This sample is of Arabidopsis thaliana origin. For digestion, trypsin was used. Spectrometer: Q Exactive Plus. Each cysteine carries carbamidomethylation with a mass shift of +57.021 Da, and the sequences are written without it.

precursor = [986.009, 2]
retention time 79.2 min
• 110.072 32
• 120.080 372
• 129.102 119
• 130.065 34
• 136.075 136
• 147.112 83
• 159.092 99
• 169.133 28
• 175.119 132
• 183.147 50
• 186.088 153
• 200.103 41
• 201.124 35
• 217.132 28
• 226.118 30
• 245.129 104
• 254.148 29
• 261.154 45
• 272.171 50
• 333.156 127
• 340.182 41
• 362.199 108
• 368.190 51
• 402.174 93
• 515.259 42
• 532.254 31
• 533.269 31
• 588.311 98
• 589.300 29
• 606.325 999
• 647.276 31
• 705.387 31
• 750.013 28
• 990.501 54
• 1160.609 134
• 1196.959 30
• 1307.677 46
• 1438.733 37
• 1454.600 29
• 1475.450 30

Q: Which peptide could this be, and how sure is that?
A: NAFSLMFGLGDLVPFTNK
Assignment confidence: secure, 99%
Alternatives: n/a

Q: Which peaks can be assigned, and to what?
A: y1 (147.112) | y2 (261.154) | y3 (362.199) | y5 (606.325) | y6 (705.387) | y9 (990.501) | y11 (1160.609) | y12 (1307.677) | y13 (1438.733) | b2 (186.088) | b3 (333.156) | b5 (533.269) | y1-H2O (129.102) | y5-H2O (588.311) | y5-NH3 (589.300) | b4-H2O (402.174) | b5-H2O (515.259) | b6-NH3 (647.276) | int(LM) (245.129) | Imm-F (120.080)

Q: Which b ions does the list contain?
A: b2, b3 and b5.

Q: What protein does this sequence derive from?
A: Allene oxide cyclase 2, chloroplastic (AOC2, Q9LS02), residues 102 to 119; the same sequence is also encoded elsewhere (other genes: 1).

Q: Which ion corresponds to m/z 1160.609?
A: It is y11 at m/z 1160.609: the last 11 residues (GLGDLVPFTNK), charge 1+.

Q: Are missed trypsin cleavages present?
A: No, none.